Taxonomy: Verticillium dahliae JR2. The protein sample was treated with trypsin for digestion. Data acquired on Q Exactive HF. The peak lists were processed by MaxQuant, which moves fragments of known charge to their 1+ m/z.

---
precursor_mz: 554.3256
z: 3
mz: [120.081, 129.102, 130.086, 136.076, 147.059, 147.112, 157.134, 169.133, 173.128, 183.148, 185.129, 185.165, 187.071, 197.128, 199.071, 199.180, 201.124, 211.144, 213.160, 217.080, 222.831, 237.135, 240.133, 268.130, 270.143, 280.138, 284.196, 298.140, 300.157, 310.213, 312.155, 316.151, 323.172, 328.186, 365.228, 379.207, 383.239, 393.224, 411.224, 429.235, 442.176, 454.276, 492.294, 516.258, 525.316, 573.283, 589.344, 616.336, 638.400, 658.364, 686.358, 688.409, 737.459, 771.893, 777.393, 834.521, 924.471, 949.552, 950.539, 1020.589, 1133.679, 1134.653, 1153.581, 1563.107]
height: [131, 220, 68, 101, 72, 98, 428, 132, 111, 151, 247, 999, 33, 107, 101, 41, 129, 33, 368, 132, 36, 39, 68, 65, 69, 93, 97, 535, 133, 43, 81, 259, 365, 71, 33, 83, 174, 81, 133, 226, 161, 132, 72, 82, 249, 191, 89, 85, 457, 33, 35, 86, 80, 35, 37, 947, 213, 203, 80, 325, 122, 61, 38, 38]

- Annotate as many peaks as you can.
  [(147.112, "y1 +K"), (383.239, "y3 +HV"), (454.276, "y4 +A"), (525.316, "y5 +A"), (638.400, "y6 +I"), (737.459, "y7 +V"), (834.521, "y8 +P"), (949.552, "y9 +D"), (1020.589, "y10 +A"), (1133.679, "y11 +L"), (213.160, "b2 +VI"), (328.186, "b3 +D"), (429.235, "b4 +T"), (129.102, "y1-H2O"), (130.086, "y1-NH3"), (365.228, "y3-H2O"), (411.224, "b4-H2O"), (185.165, "a2"), (157.134, "LA-CO internal"), (169.133, "PV-CO internal"), (173.128, "TV-CO internal"), (185.129, "LA internal"), (187.071, "AD internal"), (197.128, "PV internal"), (199.071, "DT-H2O internal"), (201.124, "TV internal"), (217.080, "DT internal"), (237.135, "HV internal"), (280.138, "AAH internal"), (284.196, "VLA internal"), (298.140, "DTV-H2O internal"), (300.157, "LAD internal"), (310.213, "PVI internal"), (312.155, "DPV internal"), (316.151, "DTV internal"), (379.207, "AAHV internal"), (393.224, "IAAH internal"), (589.344, "PVIAAH internal")]

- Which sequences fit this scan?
  VIDTVLADPVIAAHVK
How sure: 0.99